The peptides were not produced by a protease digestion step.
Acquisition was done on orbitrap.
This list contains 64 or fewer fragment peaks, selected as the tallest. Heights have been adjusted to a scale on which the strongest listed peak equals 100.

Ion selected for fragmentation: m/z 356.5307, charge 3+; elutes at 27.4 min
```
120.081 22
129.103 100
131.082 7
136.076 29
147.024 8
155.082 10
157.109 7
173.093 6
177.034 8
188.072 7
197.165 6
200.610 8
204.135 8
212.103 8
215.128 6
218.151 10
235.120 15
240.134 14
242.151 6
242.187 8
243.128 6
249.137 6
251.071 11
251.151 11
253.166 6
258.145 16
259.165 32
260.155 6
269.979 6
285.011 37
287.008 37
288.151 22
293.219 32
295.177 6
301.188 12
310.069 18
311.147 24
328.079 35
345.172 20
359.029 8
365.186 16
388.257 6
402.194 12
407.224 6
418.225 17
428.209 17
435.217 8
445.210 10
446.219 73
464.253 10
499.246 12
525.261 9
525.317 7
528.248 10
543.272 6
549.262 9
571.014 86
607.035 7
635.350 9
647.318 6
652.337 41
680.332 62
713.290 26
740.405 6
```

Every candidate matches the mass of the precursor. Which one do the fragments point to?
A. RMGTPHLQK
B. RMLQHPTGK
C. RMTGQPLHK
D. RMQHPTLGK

Candidate A: RMGTPHLQK. Matched b and y ions stand at 7 for A, 2 for B, 2 for C and 2 for D.

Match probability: 0.99
Fragment ions: 129.10 = y1-H2O, 258.15 = y2-NH3, 260.16 = a2, 288.15 = b2, 345.17 = b3, 388.26 = y3, 418.23 = a4, 428.21 = b4-H2O, 446.22 = b4, 525.26 = b5-H2O, 525.32 = y4, 543.27 = b5, 652.34 = a6, 680.33 = b6